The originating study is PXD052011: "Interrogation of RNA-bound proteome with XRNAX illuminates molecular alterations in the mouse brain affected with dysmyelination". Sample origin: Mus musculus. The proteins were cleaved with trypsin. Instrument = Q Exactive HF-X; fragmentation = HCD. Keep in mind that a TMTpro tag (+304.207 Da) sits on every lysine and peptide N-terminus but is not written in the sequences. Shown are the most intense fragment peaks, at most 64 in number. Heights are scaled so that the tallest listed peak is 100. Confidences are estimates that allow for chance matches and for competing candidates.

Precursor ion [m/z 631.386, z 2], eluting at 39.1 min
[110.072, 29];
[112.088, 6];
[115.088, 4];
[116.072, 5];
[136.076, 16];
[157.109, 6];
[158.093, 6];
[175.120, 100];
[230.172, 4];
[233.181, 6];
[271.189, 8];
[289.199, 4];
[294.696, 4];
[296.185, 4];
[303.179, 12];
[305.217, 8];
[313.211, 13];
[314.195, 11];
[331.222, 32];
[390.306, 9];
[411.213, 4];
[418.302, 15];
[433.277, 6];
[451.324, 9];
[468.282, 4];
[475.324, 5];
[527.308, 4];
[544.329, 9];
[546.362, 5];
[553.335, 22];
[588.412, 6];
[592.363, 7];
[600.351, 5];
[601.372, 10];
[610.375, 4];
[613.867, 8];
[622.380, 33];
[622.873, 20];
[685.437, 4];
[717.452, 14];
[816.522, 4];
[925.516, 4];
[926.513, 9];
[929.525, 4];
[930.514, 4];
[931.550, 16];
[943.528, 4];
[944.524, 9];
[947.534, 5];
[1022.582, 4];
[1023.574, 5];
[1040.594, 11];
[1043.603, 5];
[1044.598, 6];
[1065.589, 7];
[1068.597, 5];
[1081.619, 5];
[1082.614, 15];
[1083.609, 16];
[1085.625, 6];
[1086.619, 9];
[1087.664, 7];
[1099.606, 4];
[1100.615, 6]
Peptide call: IGLEVDRR
Estimated confidence: secure
Mods: only the fixed ones; Intensity explained: 49%; Bonds covered: 7 of 7; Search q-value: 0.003; Neutral mass: 1260.757 Da
Annotated peaks:
imm. R-NH3 112.09
y1-H2O 157.11
y1-NH3 158.09
y1 175.12
tag ion 305.22
y2-H2O 313.21
y2-NH3 314.20
y2 331.22
a1 390.31
b1 418.30
b2 475.32
y4-H2O 527.31
b7++ 544.33
b3 588.41
precursor-H2O++ 622.38
precursor-NH3++ 622.87
b4 717.45
b5 816.52
b6 931.55